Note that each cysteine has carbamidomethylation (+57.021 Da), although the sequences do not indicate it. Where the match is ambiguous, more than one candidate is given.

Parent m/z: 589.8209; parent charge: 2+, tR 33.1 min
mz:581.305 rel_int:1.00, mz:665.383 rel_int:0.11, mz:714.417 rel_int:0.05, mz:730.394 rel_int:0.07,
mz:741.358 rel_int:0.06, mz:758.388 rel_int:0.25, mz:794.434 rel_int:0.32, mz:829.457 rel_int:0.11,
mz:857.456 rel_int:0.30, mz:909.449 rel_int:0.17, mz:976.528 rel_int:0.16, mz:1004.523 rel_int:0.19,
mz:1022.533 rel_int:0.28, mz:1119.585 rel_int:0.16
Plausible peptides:
  RLDEMIVFR (0.99)
Mods: none
Chemical formula: C52H87N15O14S
Calculated monoisotopic mass: 1177.6278 Da
Bonds covered: 7 of 8
Measured neutral mass: 1177.627 Da
Specificity: one end was not made by the enzyme
Stretches of unproven order: M5-I6
Marked peaks: 665.383 y(5); 794.434 y(6); 909.449 y(7); 1022.533 y(8); 758.388 b(6); 857.456 b(7); 1004.523 b(8); 741.358 b(6)-NH3; 730.394 a(6); 829.457 a(7); 976.528 a(8); 581.305 precursor-NH3²⁺

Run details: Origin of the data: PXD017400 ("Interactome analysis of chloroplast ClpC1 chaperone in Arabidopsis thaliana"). Sample: Arabidopsis thaliana. Recorded for this sample: material: rosette leaf, StrepTactin affinity eluate. Digestion was done with trypsin. MS used: Q Exactive.